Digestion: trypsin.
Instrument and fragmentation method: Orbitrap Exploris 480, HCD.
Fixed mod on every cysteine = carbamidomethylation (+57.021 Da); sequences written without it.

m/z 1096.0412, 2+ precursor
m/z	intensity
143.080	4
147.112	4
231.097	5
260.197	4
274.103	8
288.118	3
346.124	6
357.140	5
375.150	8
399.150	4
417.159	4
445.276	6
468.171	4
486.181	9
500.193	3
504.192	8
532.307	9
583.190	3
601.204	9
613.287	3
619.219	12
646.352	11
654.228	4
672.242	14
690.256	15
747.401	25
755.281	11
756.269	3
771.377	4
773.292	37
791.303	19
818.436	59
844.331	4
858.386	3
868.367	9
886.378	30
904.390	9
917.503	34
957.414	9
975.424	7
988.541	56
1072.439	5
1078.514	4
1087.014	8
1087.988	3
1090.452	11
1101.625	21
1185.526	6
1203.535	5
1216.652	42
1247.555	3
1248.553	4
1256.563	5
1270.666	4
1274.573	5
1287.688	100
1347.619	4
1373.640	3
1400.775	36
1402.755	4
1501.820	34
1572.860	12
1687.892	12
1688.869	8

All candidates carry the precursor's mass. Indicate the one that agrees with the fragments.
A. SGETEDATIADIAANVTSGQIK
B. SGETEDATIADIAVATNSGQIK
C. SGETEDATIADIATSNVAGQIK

SGETEDATIADIAVATNSGQIK, choice B.

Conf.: confident, 99%
Explained peaks: {"y1": 147.112, "int. ET": 231.097, "y2": 260.197, "b3": 274.103, "int. GET": 288.118, "int. TED": 346.124, "b4-H2O": 357.140, "b4": 375.150, "int. GETE": 417.159, "y4": 445.276, "b5-H2O": 486.181, "b5": 504.192, "y5": 532.307, "b6-H2O": 601.204, "b6": 619.219, "y6": 646.352, "b7-H2O": 672.242, "b7": 690.256, "y7": 747.401, "b8-H2O": 773.292, "b8": 791.303, "y8": 818.436, "b9-H2O": 886.378, "b9": 904.390, "y9": 917.503, "b10-H2O": 957.414, "b10": 975.424, "y10": 988.541, "b11-H2O": 1072.439, "b11": 1090.452, "y11": 1101.625, "b12-H2O": 1185.526, "b12": 1203.535, "y12": 1216.652, "b13-H2O": 1256.563, "y13-NH3": 1270.666, "b13": 1274.573, "y13": 1287.688, "b14": 1373.640, "y14": 1400.775, "y15": 1501.820, "y16": 1572.860, "y17": 1687.892}